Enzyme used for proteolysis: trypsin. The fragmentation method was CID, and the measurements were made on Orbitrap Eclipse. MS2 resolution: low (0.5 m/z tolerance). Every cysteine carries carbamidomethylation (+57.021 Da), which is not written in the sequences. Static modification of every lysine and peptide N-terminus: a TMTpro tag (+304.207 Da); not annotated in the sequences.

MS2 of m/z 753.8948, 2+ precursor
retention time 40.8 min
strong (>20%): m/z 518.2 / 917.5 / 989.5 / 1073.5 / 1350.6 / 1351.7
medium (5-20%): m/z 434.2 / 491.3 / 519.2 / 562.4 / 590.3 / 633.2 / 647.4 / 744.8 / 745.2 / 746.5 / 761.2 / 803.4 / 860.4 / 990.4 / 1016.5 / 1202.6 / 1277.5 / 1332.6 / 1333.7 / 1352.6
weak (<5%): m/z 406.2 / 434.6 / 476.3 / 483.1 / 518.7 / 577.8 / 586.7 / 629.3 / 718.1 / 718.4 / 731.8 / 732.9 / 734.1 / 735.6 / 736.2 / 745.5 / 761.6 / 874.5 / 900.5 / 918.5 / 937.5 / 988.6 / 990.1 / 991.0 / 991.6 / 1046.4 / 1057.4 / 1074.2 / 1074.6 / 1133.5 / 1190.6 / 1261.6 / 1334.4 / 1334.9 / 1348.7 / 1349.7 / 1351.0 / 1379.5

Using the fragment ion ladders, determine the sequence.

In neutral form, the 2+ precursor at m/z 753.8948 has a mass of 1505.775 Da.

y-ion ladder, read starting at the C-terminus, from H2O plus a proton (19.018):
y ion 518.2: +499.2 = an unresolved gap
y ion 633.2: +115.0 = D
y ion 761.2: +128.0 = possibly Q, or A + G (order not shown)
y ion 860.4: +99.2 = V
y ion 917.5: +57.1 = G
y ion 1016.5: +99.0 = V
y ion 1073.5: +57.0 = G
Step from the final y ion to the whole peptide (MH+): 433.3 = E with the terminal +304.21

b series, read from the N-terminus, starting from a proton (1.007):
b1 434.2: +433.2 = E with the terminal +304.21
b2 491.3: +57.1 = G
b3 590.3: +99.0 = V
b4 647.4: +57.1 = G
b5 746.5: +99.1 = V
b6 803.4: +56.9 = G
b7 874.5: +71.1 = A
b8 989.5: +115.0 = D
b9 1046.4: +56.9 = G
b10 1133.5: +87.1 = S
b11 1190.6: +57.1 = G
b12 1261.6: +71.0 = A
b13 1332.6: +71.0 = A
Last b ion to MH+ minus water: 156.2 = R

Calculated mass 1505.776 Da; matched peptide EGVGVGADGSGAAR.

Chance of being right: 0.99
Peaks accounted for: 518.2: y6 | 989.5: b8 | 1073.5: y13 | 917.5: y11 | 434.2: b1 | 590.3: b3 | 744.8: precursor-18^2+ | 647.4: b4 | 746.5: b5 | 1332.6: b13 | 633.2: y7 | 1333.7: b13 isotope | 860.4: y10 | 562.4: a3 | 761.2: y9 | 491.3: b2 | 803.4: b6 | 1016.5: y12 | 1261.6: b12 | 874.5: b7 | 1133.5: b10 | 918.5: y11 isotope | 718.4: a5 | 406.2: a1 | 1190.6: b11 | 1046.4: b9 | 629.3: b4-18